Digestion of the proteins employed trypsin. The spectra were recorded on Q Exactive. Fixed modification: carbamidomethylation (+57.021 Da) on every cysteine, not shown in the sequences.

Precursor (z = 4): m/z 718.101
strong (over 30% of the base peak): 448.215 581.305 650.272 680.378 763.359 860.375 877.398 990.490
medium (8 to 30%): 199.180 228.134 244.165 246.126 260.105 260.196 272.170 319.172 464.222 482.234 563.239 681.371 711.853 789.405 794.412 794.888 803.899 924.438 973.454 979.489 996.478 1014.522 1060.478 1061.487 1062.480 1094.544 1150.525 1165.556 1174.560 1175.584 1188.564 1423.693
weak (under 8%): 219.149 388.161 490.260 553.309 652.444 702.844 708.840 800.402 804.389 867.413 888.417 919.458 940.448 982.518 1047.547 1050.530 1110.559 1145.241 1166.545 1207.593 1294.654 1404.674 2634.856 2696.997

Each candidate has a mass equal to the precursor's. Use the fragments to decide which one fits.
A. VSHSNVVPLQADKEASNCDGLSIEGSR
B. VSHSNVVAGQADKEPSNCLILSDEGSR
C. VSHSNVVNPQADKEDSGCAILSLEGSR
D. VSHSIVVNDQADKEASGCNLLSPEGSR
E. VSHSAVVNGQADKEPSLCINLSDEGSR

E
Count of matched b and y ions: 2 for A, 13 for B, 2 for C, 2 for D and 20 for E.

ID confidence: firm
Labelled peaks: 319.172 y3; 448.215 y4; 563.239 y5; 650.272 y6; 763.359 y7; 877.398 y8; 990.490 y9; 1150.525 y10; 482.234 b5; 581.305 b6; 680.378 b7; 794.412 b8; 979.489 b10; 490.260 b10++; 1050.530 b11; 1165.556 b12; 711.853 b14++; 803.899 b16++; 940.448 b18++; 1110.559 b21++; 860.375 y8-NH3; 973.454 y9-NH3; 464.222 b5-H2O; 1404.674 b14-H2O; 702.844 b14-H2O++; 794.888 b16-H2O++; 553.309 a6; 228.134 int IN